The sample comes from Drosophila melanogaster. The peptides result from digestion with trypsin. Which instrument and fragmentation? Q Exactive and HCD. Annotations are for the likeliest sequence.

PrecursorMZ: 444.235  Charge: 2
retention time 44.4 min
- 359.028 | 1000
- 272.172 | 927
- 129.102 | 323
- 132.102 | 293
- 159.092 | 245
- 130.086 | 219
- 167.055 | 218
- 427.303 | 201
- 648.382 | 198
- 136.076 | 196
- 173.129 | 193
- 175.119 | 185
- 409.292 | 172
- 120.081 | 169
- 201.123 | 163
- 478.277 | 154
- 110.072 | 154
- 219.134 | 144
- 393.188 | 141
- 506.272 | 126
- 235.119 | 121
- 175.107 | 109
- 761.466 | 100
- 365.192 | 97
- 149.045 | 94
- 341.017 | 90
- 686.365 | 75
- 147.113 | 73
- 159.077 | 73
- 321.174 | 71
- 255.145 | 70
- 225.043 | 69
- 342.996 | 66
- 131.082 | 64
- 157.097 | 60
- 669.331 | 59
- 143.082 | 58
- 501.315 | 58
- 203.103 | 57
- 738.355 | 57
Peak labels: 132.102 (y1 +I), 219.134 (y2 +S), 159.077 (b2 +TG), 393.188 (b4 +PH), 506.272 (b5 +I), 669.331 (b6 +Y), 201.123 (y2-H2O), 738.355 (b7-H2O), 131.082 (a2), 365.192 (a4), 478.277 (a5), 110.072 (immonium H), 136.076 (immonium Y)
Top candidate: TGPHIYSI (secure, 99%)
Modifications: none
Explained intensity: 25%
Backbone bonds with an ion: 5 of 7
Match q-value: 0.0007
Species: Drosophila melanogaster
Observed mass: 886.455 Da
Cleavage: one end was not made by the enzyme